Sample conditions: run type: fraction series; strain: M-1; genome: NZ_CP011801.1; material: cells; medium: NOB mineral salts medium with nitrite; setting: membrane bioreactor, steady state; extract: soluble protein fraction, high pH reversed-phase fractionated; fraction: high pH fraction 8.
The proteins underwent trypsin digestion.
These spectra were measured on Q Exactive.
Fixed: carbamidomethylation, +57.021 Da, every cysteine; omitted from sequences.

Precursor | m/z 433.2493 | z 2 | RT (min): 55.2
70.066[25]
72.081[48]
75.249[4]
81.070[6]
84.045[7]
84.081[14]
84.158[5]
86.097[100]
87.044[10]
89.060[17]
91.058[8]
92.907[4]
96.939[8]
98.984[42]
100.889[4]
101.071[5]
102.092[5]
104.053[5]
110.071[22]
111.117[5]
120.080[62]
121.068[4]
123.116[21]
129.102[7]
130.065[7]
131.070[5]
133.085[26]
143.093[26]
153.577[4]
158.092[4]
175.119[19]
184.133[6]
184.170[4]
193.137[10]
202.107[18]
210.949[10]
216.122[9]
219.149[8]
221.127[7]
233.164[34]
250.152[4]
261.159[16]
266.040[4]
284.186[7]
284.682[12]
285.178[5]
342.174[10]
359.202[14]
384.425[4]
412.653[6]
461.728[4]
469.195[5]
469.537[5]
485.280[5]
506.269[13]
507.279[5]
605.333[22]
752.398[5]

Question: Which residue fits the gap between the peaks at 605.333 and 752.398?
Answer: The residue matching the gap of 147.065 is phenylalanine (F), residue mass 147.068.

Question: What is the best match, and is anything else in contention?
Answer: LFVFPSR, 99%

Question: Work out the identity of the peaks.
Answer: y1 (175.119); y3 (359.202); y4 (506.269); y5 (605.333); y6 (752.398); b2 (261.159); y1-NH3 (158.092); y3-NH3 (342.174); a2 (233.164); P immonium (70.066); V immonium (72.081); L/I immonium (86.097); F immonium (120.080)

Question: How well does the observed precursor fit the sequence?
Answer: Expected m/z 433.2502; deviation -2.0 ppm.